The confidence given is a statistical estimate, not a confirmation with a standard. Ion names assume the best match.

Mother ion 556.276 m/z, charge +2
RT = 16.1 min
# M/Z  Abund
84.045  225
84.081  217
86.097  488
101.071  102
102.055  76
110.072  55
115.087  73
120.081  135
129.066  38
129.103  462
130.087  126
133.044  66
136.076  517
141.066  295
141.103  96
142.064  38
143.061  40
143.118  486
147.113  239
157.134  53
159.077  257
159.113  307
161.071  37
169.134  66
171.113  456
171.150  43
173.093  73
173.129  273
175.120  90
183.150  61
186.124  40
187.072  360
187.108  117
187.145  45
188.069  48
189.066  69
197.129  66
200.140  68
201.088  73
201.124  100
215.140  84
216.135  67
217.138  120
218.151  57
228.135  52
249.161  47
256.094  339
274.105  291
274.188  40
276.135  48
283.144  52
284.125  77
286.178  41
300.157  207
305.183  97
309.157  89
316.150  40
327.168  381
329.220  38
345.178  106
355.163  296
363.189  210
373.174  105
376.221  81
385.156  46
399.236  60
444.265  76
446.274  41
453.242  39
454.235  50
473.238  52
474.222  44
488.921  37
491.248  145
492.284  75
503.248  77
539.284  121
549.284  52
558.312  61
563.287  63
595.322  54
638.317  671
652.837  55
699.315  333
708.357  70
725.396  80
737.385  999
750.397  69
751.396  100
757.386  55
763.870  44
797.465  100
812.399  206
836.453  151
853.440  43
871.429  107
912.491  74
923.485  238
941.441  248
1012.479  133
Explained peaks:
- 84.045: imm(E-H2O)
- 84.081: imm(K-NH3)
- 86.097: imm(L/I)
- 102.055: imm(E)
- 129.103: y1-H2O
- 130.087: y1-NH3
- 133.044: imm(C(cam))
- 136.076: imm(Y)
- 143.118: a2
- 147.113: y1
- 171.113: b2
- 200.140: y2-H2O
- 201.124: y2-NH3
- 218.151: y2
- 300.157: b3
- 305.183: y3
- 376.221: y4
- 539.284: y5
- 699.315: y6
- 812.399: y7
- 941.441: y8
- 1012.479: y9
Plausible peptides:
  VAEIC[+57.0215]YASAK - 99%
Bonds covered: 9 of 9 | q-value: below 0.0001 | Observed mass: 1110.537 Da | Residues whose order the peaks leave open: none
Likely also present: ADSVVFQSEK (2+, m/z 555.28): b2 187.072, b3 274.105, y3 363.189, b4 373.174, y4 491.248, y5 638.317, y6 737.385, y7 836.453, y8 923.485

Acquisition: Experimental condition: organism: mouse cecal microbiota; treatment: 100% U-13C glucose labelling; medium: deoxygenated M9 medium with 0.3 g/L sodium thioglycolate; setting: anaerobic incubation. Proteolysis: trypsin. Fragmentation was carried out by HCD, with Orbitrap Fusion Lumos as the instrument.